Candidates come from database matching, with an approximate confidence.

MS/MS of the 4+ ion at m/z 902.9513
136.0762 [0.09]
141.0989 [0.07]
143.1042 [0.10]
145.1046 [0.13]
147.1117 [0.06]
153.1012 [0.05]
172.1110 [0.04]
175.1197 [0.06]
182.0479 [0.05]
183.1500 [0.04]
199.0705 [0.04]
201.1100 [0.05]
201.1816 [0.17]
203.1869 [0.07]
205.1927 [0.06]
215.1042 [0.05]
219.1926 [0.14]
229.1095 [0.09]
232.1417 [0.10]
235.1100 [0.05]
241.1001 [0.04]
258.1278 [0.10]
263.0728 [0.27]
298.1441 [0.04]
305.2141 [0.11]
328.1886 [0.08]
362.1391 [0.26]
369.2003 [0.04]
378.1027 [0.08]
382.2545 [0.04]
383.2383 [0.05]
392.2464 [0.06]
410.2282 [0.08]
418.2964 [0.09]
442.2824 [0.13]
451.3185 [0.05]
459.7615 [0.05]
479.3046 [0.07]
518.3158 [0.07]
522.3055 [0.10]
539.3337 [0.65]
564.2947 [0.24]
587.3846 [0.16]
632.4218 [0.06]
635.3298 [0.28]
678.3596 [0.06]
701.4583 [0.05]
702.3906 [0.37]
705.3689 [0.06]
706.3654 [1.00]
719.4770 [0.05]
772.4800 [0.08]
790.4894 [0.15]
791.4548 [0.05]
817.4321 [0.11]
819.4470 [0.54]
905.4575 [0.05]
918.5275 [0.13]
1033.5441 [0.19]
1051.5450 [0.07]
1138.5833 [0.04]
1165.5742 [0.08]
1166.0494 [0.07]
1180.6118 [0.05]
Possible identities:
#1 [+304.2054]-SGDAAIVDM[+15.9949]VPGK[+304.2054]PMC[+45.9877]VESFSDYPPLGR	medium
#2 [+304.2054]-SGDAAIVDMVPGK[+304.2054]PM[+15.9949]C[+45.9877]VESFSDYPPLGR	very low
Same sequence; the site is what is uncertain.
Neutral mass: 3607.776 Da
Assigned peaks for the first candidate:
136.0762 [0.09] = Y immonium
141.0989 [0.07] = ?
143.1042 [0.10] = ?
145.1046 [0.13] = ?
147.1117 [0.06] = ?
153.1012 [0.05] = ?
172.1110 [0.04] = ?
175.1197 [0.06] = y(1)+
182.0479 [0.05] = ?
183.1500 [0.04] = ?
199.0705 [0.04] = ?
201.1100 [0.05] = ?
201.1816 [0.17] = ?
203.1869 [0.07] = ?
205.1927 [0.06] = ?
215.1042 [0.05] = internal VD
219.1926 [0.14] = ?
229.1095 [0.09] = ?
232.1417 [0.10] = y(2)+
235.1100 [0.05] = internal SF
241.1001 [0.04] = ?
258.1278 [0.10] = ?
263.0728 [0.27] = internal DM[+15.9949]
298.1441 [0.04] = ?
305.2141 [0.11] = cleaved tag
328.1886 [0.08] = internal IVD
362.1391 [0.26] = internal VDM[+15.9949]
369.2003 [0.04] = ?
378.1027 [0.08] = ?
382.2545 [0.04] = ?
383.2383 [0.05] = ?
392.2464 [0.06] = b(1)+
410.2282 [0.08] = ?
418.2964 [0.09] = ?
442.2824 [0.13] = y(4)+
451.3185 [0.05] = ?
459.7615 [0.05] = ?
479.3046 [0.07] = ?
518.3158 [0.07] = ?
522.3055 [0.10] = y(5)-NH3+
539.3337 [0.65] = y(5)+
564.2947 [0.24] = b(3)+
587.3846 [0.16] = internal PGK[+304.2054]
632.4218 [0.06] = ?
635.3298 [0.28] = b(4)+
678.3596 [0.06] = ?
701.4583 [0.05] = ?
702.3906 [0.37] = y(6)+
705.3689 [0.06] = ?
706.3654 [1.00] = b(5)+
719.4770 [0.05] = ?
772.4800 [0.08] = ?
790.4894 [0.15] = ?
791.4548 [0.05] = a(6)+
817.4321 [0.11] = y(7)+
819.4470 [0.54] = b(6)+
905.4575 [0.05] = ?
918.5275 [0.13] = b(7)+
1033.5441 [0.19] = b(8)+
1051.5450 [0.07] = ?
1138.5833 [0.04] = ?
1165.5742 [0.08] = y(18)++
1166.0494 [0.07] = ?
1180.6118 [0.05] = ?

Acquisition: Sampled organism(s): Homo sapiens. Conditions of this sample: strain: Calu-3; material: cells. Digested with trypsin. The peptides were measured on TripleTOF 5600.